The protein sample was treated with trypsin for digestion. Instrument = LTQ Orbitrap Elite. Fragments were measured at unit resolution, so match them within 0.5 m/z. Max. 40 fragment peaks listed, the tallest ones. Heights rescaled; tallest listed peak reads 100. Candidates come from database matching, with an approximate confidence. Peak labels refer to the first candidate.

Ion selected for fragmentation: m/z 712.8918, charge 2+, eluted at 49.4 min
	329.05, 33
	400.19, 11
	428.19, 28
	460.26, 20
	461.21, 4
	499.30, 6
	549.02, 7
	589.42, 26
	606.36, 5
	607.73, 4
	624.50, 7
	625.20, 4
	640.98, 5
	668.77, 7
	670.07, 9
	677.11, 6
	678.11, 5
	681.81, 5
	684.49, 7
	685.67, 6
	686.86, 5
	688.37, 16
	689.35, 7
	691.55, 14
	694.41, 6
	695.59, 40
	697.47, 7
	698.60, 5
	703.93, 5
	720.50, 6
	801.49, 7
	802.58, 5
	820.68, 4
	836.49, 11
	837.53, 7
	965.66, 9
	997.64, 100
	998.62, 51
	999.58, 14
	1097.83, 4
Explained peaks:
997.64 y9
998.62 y9 isotope
329.05 b3
428.19 b4
589.42 y5
460.26 y4
688.37 y6
836.49 b8
400.19 a4
965.66 b9
624.50 b6
689.35 y6 isotope
837.53 b8 isotope
801.49 y7
549.02 y10^2
499.30 y9^2
720.50 b7-NH3
703.93 p-H2O^2
461.21 y4 isotope
Top hit: VNDVPVLVEPSTR
Certainty: 99%
Alternatives: none found
Molecular formula: C62H105N17O21 | Precursor mass error: +1.4 ppm | Explained intensity: 68% | Bond coverage: 6 of 12 | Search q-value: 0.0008 | Precursor neutral mass: 1423.769 Da | Order not shown by the fragments: V1-D3, P5-V6, P10-R13